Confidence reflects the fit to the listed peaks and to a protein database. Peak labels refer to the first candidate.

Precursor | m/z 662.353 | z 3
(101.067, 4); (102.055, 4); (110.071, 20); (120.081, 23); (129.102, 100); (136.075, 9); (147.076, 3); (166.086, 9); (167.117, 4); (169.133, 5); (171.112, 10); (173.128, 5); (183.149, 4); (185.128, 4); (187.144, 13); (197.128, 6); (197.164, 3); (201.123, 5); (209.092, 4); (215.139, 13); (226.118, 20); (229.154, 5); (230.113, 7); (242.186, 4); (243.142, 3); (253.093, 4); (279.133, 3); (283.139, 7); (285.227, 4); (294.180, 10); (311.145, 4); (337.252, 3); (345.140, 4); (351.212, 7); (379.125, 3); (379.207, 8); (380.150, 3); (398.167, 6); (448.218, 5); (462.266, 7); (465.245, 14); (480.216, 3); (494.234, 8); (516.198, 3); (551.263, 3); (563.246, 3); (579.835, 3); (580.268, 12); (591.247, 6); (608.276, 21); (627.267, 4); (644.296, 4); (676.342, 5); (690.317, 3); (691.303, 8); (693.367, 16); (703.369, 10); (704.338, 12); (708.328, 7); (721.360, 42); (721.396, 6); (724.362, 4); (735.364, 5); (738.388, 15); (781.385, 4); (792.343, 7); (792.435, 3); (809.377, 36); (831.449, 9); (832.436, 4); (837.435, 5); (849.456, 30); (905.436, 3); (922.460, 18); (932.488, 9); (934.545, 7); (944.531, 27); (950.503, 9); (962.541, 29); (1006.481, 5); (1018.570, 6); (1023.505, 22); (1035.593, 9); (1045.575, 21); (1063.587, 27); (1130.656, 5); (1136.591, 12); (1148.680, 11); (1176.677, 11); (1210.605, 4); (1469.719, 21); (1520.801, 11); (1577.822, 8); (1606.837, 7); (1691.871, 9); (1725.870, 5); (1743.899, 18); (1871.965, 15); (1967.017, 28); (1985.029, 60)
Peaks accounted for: 110.071 -> immonium H; 120.081 -> immonium F; 166.086 -> y1; 171.112 -> b2; 187.144 -> internal LT-CO; 197.128 -> internal LT-H2O; 215.139 -> internal LT; 230.113 -> internal TQ; 242.186 -> internal LK; 243.142 -> internal NK; 253.093 -> internal HD; 294.180 -> y2; 345.140 -> internal TQD; 351.212 -> a4; 379.207 -> b4; 448.218 -> y4-NH3; 465.245 -> y4; 480.216 -> internal HDNL; 494.234 -> b5; 563.246 -> y5-NH3; 579.835 -> b11-H2O 2+; 580.268 -> y5; 591.247 -> b6-NH3; 608.276 -> b6; 690.317 -> y6-H2O; 691.303 -> y6-NH3; 693.367 -> a7; 704.338 -> b7-NH3; 708.328 -> y6; 721.360 -> b7; 792.343 -> y7-NH3; 809.377 -> y7; 831.449 -> b8-H2O; 832.436 -> b8-NH3; 837.435 -> b16-H2O 2+; 849.456 -> b8; 905.436 -> y8-NH3; 922.460 -> y8; 934.545 -> a9; 944.531 -> b9-H2O; 962.541 -> b9; 1006.481 -> y9-NH3; 1023.505 -> y9; 1035.593 -> a10; 1045.575 -> b10-H2O; 1063.587 -> b10; 1136.591 -> y10; 1148.680 -> a11; 1176.677 -> b11; 1520.801 -> b14; 1577.822 -> b15; 1606.837 -> y14; 1691.871 -> b16; 1743.899 -> y15; 1871.965 -> y17; 1985.029 -> parent
Top candidate: LGAHDNLKLTITQDGNKF [0.99]
PTMs: none
Elemental formula: C87H141N25O28
Explained intensity: 66%
Backbone bonds with an ion: 17 of 17
Protein: Fatty acid-binding protein, intestinal (Fabp2, P55050)
Location: 31-48
Taxon: Mus musculus
Neutral mass: 1984.037 Da
Order not fixed by the main ion series: none

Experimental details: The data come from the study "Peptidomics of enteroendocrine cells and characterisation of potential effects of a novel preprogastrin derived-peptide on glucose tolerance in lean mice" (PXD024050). The sample derives from Mus musculus. Proteolytic digestion was not part of the sample preparation. The instrument used was Q Exactive.